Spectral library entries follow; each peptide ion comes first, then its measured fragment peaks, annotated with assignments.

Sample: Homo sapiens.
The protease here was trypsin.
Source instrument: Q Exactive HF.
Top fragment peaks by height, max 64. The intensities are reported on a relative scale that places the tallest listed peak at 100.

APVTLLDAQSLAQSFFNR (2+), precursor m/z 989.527
(147.112, 9)
(159.092, 21)
(169.097, 27) "b2"
(169.133, 15)
(175.119, 17) "y1"
(187.144, 8)
(197.128, 16)
(201.123, 17)
(202.082, 7)
(215.139, 17)
(227.174, 20)
(228.133, 17)
(234.143, 9)
(242.149, 8)
(243.108, 21)
(268.165, 8) "b3"
(280.164, 20) "int. PVT-H2O"
(298.174, 21) "int. PVT"
(311.169, 7)
(315.164, 10)
(339.165, 19)
(351.201, 17) "b4-H2O"
(355.233, 7)
(356.192, 56)
(369.211, 20) "b4"
(407.229, 7)
(436.227, 7) "y3"
(452.290, 8)
(454.300, 8) "a5"
(460.239, 8)
(464.285, 9) "b5-H2O"
(469.276, 34)
(482.296, 17) "b5"
(511.262, 15)
(537.335, 8)
(548.306, 7)
(561.280, 7)
(565.333, 18)
(582.359, 24)
(670.326, 18) "y5"
(710.401, 9) "b7"
(773.436, 17)
(830.453, 27)
(835.463, 7)
(857.486, 29)
(869.417, 24) "y7"
(941.491, 8)
(942.488, 9)
(982.491, 19) "y8"
(1069.535, 35) "y9"
(1072.579, 8)
(1197.587, 25) "y10"
(1268.635, 51) "y11"
(1281.739, 60)
(1282.744, 100)
(1291.678, 9) "b13-NH3"
(1383.663, 67) "y12"
(1395.806, 24)
(1404.725, 7)
(1496.742, 63) "y13"
(1508.914, 12)
(1516.770, 15)
(1609.810, 15) "y14"
(1710.861, 18) "y15"
Reliability: 0.99